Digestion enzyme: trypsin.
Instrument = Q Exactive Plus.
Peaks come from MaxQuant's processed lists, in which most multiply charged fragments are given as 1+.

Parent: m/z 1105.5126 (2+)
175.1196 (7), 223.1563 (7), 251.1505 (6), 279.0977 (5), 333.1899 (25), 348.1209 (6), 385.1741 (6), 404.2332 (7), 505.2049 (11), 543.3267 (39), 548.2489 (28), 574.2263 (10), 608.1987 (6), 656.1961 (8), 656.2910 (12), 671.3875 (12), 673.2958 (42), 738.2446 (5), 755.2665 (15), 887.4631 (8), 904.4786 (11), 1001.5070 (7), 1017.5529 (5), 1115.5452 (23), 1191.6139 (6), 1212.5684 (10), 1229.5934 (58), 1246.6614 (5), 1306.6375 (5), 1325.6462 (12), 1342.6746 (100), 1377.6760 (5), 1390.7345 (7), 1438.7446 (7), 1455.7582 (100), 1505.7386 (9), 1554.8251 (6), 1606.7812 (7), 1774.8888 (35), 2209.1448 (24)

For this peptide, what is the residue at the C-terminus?
R (arginine).

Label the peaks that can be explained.
175.12 (y1), 333.19 (y3), 543.33 (y5), 671.39 (y6), 887.46 (y8), 1001.51 (y9), 1115.55 (y10), 1229.59 (y11), 1342.67 (y12), 1455.76 (y13), 1554.83 (y14), 505.20 (b5), 656.20 (b6), 755.27 (b7), 1212.57 (y11-NH3), 1325.65 (y12-NH3), 1438.74 (y13-NH3), 738.24 (b7-NH3)

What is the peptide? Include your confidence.
FDGNAC(+47.98)VILNNNSEQPIGTR
Estimated probability: 0.90